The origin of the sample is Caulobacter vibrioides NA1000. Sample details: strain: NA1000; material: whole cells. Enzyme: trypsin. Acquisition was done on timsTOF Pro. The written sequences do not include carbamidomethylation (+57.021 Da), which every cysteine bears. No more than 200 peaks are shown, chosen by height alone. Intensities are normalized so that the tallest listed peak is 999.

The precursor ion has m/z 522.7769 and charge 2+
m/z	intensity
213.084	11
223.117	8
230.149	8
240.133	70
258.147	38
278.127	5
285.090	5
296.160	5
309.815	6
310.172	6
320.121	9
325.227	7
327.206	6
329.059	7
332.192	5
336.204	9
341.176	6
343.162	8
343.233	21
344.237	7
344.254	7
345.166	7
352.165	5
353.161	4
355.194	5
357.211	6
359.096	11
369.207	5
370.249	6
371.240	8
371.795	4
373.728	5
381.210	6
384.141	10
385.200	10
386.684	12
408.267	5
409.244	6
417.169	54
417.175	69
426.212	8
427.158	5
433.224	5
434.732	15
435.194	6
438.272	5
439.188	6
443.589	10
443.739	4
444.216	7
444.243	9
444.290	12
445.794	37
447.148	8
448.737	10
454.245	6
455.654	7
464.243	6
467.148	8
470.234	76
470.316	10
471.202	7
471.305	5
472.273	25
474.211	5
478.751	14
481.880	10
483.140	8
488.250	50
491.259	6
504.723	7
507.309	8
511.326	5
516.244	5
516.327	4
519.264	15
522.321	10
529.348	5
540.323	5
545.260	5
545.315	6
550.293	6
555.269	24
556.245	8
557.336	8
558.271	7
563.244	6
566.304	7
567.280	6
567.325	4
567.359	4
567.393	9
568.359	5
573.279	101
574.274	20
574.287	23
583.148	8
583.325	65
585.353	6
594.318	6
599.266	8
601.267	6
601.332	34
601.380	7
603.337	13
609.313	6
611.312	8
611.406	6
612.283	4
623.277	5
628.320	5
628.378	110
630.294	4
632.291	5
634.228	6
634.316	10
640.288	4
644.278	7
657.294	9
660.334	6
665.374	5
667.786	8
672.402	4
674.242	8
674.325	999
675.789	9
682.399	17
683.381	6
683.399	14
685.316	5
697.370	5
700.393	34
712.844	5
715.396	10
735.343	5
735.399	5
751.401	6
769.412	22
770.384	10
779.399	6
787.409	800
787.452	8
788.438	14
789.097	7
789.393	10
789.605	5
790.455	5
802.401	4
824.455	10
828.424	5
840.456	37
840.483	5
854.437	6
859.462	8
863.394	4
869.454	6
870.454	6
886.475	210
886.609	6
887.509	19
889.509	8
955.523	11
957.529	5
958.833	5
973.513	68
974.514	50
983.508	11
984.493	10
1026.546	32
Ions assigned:
320.121: y2
417.175: y3
573.279: y4
674.325: y5
787.409: y6
886.475: y7
443.739: y7²⁺
973.513: y8
258.147: b3
472.273: b5
628.378: b6
840.456: b8
555.269: y4-H2O
556.245: y4-NH3
657.294: y5-NH3
769.412: y6-H2O
770.384: y6-NH3
385.200: y6-H2O²⁺
869.454: y7-NH3
434.732: y7-H2O²⁺
478.751: y8-NH3²⁺
240.133: b3-H2O
230.149: a3
213.084: int PD
371.240: int ITR
470.234: int TRPD
574.287: y4 M+1
870.454: y7-NH3 M+1
974.514: y8 M+1
Putative peptide: ASVITRPDW 99%
Modified residues: none | Elemental formula: C47H73N13O14 | Calculated monoisotopic mass: 1043.5400 Da | Matched intensity: 69% | Cleavages seen: 8 of 8 | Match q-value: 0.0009 | Precursor neutral mass: 1043.539 Da | Peptide ends: one end was not made by the enzyme | Order taken from the database: none